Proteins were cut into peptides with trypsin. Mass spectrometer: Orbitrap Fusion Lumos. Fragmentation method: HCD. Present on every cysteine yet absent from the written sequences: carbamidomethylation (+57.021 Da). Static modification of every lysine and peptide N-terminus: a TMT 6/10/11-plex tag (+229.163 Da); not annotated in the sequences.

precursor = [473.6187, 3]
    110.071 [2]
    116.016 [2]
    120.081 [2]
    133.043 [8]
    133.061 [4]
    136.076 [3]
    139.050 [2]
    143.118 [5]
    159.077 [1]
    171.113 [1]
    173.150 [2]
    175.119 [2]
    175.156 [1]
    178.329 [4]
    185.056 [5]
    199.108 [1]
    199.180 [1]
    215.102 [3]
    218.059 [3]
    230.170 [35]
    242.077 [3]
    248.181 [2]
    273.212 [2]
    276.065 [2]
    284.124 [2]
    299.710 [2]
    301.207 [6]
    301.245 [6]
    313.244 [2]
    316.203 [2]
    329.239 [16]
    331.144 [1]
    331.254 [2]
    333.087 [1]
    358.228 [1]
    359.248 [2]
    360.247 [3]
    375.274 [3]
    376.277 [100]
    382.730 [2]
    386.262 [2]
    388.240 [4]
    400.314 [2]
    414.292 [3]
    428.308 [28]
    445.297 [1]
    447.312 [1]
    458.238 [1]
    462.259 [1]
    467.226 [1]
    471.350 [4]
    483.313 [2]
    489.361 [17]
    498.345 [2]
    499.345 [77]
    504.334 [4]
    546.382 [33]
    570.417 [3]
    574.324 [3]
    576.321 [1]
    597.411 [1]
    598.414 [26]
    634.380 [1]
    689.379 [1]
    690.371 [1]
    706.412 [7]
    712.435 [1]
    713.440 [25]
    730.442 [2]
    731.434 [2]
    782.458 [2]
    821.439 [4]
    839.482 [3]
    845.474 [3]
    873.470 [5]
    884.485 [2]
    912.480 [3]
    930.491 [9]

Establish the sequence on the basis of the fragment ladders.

Neutral precursor mass: 1417.834 Da, from m/z 473.6187 at charge 3+.

y series read C-terminus first; origin at water plus a proton (19.018):
y1 376.277: +357.259 = K(+229.16)
y2 489.361: +113.084 = L/I
y3 546.382: +57.021 = G
y4 706.412: +160.030 = C(+57.02)
y5 821.439: +115.027 = D
Step from the final y ion to the whole peptide (MH+): 597.40 = a gap (residues unknown)

Stepping through the b ions from the N-terminus, beginning from a proton (1.007):
b1 329.239: +328.232 = V with the terminal +229.16
b2 428.308: +99.069 = V
b3 499.345: +71.037 = A
b4 598.414: +99.069 = V
b5 713.440: +115.026 = D
b6 873.470: +160.030 = C(+57.02)
b7 930.491: +57.021 = G
From the last b ion up to MH+ less water: 470.34 = tentatively K(+229.16) + L/I, order unknown

Matched to VVAVDCGIK, 1417.837 Da calc. Telling L from I takes more than these masses.

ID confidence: high
Marked peaks: {"imm(C(cam))": 133.04, "int. VA-CO": 143.12, "int. VA": 171.11, "int. VD": 215.10, "int. CG": 218.06, "intact tag": 230.17, "int. DC": 276.07, "a1": 301.25, "b1": 329.24, "int. CGI": 331.14, "int. DCG": 333.09, "y1-NH3": 359.25, "y1": 376.28, "a2": 400.31, "b2": 428.31, "a3": 471.35, "y2": 489.36, "b3": 499.35, "y3": 546.38, "a4": 570.42, "b4": 598.41, "y4-NH3": 689.38, "y4": 706.41, "b5": 713.44, "y5": 821.44, "a6": 845.47, "b6": 873.47, "b7-H2O": 912.48, "b7": 930.49}